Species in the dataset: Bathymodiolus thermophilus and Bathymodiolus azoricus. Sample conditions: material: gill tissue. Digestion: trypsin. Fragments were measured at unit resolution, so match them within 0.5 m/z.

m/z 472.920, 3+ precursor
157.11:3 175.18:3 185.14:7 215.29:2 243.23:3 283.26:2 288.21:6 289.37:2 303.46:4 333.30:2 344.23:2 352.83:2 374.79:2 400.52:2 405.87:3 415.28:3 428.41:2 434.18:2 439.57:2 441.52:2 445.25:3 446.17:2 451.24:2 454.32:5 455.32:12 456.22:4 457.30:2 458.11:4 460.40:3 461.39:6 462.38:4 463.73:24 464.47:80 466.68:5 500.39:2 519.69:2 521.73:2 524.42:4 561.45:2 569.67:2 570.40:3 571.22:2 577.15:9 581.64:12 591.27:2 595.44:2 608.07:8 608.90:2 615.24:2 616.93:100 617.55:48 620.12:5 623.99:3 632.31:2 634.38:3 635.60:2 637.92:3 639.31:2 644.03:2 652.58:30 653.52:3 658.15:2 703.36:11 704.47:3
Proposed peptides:
1. LAANSATIADADKR, probability 99%
Theoretical neutral mass: 1415.7369 Da | Intensity explained: 51% | Bonds covered: 7 of 13 | Observed mass: 1415.738 Da | Order not fixed by the main ion series: S5-A6, T7-D10, A11-K13
Peak identities:
- y1, 175.18
- b2, 185.14
- y8 2+, 445.25
- b10 2+, 464.47
- y10 2+, 524.42
- y11 2+, 581.64
- y12-H2O 2+, 608.07
- y12 2+, 616.93
- y13 2+, 652.58